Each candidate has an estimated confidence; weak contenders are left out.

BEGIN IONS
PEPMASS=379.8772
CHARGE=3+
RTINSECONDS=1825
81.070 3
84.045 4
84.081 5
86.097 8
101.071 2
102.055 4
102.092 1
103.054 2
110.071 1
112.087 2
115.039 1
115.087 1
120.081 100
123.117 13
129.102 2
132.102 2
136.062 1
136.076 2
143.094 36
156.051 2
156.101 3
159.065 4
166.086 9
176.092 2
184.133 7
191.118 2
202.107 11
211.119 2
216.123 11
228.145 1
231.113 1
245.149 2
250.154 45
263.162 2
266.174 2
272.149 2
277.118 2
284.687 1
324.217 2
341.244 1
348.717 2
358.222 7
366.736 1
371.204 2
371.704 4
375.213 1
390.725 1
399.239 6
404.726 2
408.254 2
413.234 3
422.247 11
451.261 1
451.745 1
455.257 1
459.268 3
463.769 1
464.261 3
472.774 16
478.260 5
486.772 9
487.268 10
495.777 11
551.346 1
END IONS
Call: FARALRQEF (98%)
Modifications: none
Chemical formula: C52H80N16O13
Calculated monoisotopic mass: 1136.6091 Da
Mass error: +0.6 ppm
Matched intensity: 45%
Bonds covered: 5 of 8
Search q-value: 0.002
From protein: Mitochondrial import inner membrane translocase subunit TIM16 (PAM16, Q9Y3D7)
Location: 20-28
Protein's organism: Homo sapiens
Neutral mass: 1136.610 Da
Order taken from the database: A2-R3, A4-R6
Ion assignments: 84.05: imm(E-H2O), 86.10: imm(L/I), 101.07: imm(Q), 102.06: imm(E), 112.09: imm(R-NH3), 120.08: imm(F), 166.09: y1+, 191.12: a2+, 228.15: internal AR, 277.12: y2-H2O+, 358.22: b6++, 375.21: b3+, 422.25: b7++, 451.75: y7-NH3++, 478.26: b8-NH3++, 486.77: b8++, 487.27: y8-NH3++, 495.78: y8++

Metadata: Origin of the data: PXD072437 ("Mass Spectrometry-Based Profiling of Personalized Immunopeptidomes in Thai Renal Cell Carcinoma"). The sample derives from Homo sapiens. Experimental condition: material: kidney tumour tissue; clinical group: renal cell carcinoma; extract: HLA class I immunopeptides (W6/32 immunoprecipitation); fraction: 2. The experiment did not involve protease digestion of the sample. Note that the instrument was Q Exactive HF.